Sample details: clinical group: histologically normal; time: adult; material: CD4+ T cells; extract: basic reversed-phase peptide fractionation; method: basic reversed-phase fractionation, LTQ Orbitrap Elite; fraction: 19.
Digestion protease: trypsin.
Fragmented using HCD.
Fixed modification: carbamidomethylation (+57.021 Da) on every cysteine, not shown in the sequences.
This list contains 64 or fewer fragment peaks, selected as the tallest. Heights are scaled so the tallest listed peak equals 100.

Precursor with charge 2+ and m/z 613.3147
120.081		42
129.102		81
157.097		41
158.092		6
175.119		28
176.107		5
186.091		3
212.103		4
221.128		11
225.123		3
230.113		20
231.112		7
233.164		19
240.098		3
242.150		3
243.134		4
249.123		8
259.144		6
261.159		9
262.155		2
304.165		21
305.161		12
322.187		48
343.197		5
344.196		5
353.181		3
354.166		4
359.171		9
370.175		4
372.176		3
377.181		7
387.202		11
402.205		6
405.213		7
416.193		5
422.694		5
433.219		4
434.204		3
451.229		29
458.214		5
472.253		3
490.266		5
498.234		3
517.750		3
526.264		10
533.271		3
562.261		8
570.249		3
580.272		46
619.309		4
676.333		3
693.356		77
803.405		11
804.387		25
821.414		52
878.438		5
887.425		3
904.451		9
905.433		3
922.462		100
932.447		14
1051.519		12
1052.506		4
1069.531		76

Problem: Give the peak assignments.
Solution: 175.119 -> y1; 322.187 -> y2; 451.229 -> y3; 580.272 -> y4; 693.356 -> y5; 821.414 -> y6; 922.462 -> y7; 1069.531 -> y8; 157.097 -> b1; 304.165 -> b2; 405.213 -> b3; 533.271 -> b4; 158.092 -> y1-NH3; 305.161 -> y2-NH3; 433.219 -> y3-H2O; 434.204 -> y3-NH3; 562.261 -> y4-H2O; 676.333 -> y5-NH3; 803.405 -> y6-H2O; 804.387 -> y6-NH3; 402.205 -> y6-H2O++; 905.433 -> y7-NH3; 1052.506 -> y8-NH3; 526.264 -> y8-H2O++; 387.202 -> b3-H2O; 129.102 -> a1; 212.103 -> int TQ-H2O; 221.128 -> int FT-CO; 225.123 -> int LE-H2O; 230.113 -> int TQ; 231.112 -> int FT-H2O; 242.150 -> int QL; 243.134 -> int LE; 249.123 -> int FT; 343.197 -> int TQL; 354.166 -> int LEE-H2O; 359.171 -> int FTQ-H2O; 372.176 -> int LEE; 377.181 -> int FTQ; 490.266 -> int FTQL; 120.081 -> immonium F

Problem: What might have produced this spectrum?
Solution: (carb)-IFTQLEEFR [near certain, 99%]

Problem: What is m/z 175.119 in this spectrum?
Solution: The annotation at m/z 175.119 is y1, which stands for the last residue (R), charge 1+.

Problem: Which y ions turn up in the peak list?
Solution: y1, y2, y3, y4, y5, y6, y7 and y8.

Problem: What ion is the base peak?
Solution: What appears at m/z 922.462 is y7, namely the last 7 residues (TQLEEFR), charge 1+.